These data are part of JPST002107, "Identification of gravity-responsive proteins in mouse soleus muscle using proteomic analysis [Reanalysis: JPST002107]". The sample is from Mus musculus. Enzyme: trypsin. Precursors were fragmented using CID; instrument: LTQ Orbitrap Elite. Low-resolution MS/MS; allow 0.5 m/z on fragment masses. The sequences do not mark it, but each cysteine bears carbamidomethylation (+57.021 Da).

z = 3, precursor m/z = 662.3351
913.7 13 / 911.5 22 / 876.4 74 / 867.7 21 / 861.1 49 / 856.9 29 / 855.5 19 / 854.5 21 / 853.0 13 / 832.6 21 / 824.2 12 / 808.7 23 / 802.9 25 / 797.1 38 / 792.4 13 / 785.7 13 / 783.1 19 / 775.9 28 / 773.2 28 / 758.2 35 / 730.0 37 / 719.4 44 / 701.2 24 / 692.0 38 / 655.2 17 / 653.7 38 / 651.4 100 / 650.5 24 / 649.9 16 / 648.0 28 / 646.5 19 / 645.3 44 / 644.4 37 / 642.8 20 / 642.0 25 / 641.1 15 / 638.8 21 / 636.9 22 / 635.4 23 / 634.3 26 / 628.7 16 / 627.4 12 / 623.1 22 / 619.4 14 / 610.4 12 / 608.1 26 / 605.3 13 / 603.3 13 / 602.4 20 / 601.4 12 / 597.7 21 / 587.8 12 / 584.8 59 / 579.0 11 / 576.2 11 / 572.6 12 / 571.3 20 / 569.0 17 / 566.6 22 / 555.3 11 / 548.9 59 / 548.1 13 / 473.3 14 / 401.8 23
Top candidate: AYSNIKDYIDEAEKVAR [0.95]
Modifications: none; Calculated mass: 1983.9902 Da; Precursor error: -3.4 ppm; Matched intensity: 9%; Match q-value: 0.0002; Source protein: Laminin subunit alpha-2 (Lama2, Q60675); Residues the ladder does not order: A1-Y2, N4-D7, Y8-A12, K14-R17
Peak assignments: y4 473.3, y5 602.4, b7 792.4, y14++ 832.6, y15++ 876.4